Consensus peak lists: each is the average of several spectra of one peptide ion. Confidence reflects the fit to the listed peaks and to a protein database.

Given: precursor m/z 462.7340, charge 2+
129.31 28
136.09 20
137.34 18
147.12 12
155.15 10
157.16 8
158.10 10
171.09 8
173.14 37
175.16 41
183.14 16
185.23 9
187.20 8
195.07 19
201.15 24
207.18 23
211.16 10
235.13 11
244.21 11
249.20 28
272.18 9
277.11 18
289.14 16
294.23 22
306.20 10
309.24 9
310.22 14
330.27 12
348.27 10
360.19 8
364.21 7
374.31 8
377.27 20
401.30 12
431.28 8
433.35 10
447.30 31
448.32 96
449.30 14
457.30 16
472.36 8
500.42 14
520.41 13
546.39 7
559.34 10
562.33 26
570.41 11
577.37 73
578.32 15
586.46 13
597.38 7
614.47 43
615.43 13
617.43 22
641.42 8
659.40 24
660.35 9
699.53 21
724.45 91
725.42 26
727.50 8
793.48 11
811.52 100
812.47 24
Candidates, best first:
- LSFEAAMR, 99%
Modified residues: none; Theoretical neutral mass: 923.4535 Da; Matched intensity: 50%; Bonds covered: 7 of 7
Labelled peaks: 811.52 [y7]; 448.32 [y4]; 724.45 [y6]; 577.37 [y5]; 175.16 [y1]; 173.14 [a2]; 725.42 [y6 13C]; 201.15 [b2]; 812.47 [y7 13C]; 377.27 [y3]; 183.14 [b2-H2O]; 578.32 [y5 13C]; 449.30 [y4 13C]; 330.27 [b3-H2O]; 793.48 [y7-H2O]; 306.20 [y2]; 348.27 [b3]; 559.34 [y5-H2O]; 431.28 [y4-NH3]; 157.16 [y1-H2O]

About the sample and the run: The sample comes from Zea mays. Which fragmentation method? HCD. Expect fragment mass errors of up to 0.5 m/z.